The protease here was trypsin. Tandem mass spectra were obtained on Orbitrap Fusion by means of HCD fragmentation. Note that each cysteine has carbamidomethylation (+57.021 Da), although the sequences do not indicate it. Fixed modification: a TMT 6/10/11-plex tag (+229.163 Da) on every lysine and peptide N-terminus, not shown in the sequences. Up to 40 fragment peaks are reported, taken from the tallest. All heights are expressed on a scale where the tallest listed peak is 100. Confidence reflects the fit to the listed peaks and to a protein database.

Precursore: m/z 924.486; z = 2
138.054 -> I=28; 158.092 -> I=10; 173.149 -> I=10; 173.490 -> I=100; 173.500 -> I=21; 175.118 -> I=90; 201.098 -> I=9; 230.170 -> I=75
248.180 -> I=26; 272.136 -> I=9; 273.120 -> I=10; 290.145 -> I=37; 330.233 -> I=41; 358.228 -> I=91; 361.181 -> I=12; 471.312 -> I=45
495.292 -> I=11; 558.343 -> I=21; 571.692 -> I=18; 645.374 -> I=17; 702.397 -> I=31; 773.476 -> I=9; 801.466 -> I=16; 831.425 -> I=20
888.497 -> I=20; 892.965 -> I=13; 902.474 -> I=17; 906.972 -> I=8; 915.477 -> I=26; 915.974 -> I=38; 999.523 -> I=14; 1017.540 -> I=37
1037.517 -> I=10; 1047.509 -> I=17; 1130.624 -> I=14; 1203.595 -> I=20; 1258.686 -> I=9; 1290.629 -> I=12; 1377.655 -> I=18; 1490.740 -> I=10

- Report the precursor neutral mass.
  1846.957 Da, i.e. (m/z − 1.00728) × 2.

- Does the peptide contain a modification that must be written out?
  Negative.

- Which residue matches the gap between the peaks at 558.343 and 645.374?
  The step is 87.031; serine (S) has residue mass 87.032 and matches it.

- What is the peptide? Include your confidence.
  QLSSGVSEIQQTADR (99%)

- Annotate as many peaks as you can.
  y1-NH3 158.092 | y1 175.118 | whole tag 230.170 | y2-H2O 272.136 | y2-NH3 273.120 | y2 290.145 | a1 330.233 | b1 358.228 | y3 361.181 | b2 471.312 | b3 558.343 | b4 645.374 | b5 702.397 | b6 801.466 | y7 831.425 | b7 888.497 | precursor-H2O^2+ 915.477 | precursor-NH3^2+ 915.974 | b8-H2O 999.523 | b8 1017.540 | y9 1047.509 | b9 1130.624 | y11 1203.595 | b10 1258.686 | y12 1290.629 | y13 1377.655 | y14 1490.740

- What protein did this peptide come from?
  Heat shock protein beta-1 (HSPB1, Q5S1U1), residues 82 to 96 (other genes whose proteins hold it: 12).

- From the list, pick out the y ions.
  y1, y2, y3, y7, y9, y11, y12, y13 and y14.

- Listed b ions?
  b1, b2, b3, b4, b5, b6, b7, b8, b9 and b10.

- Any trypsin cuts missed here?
  None were missed.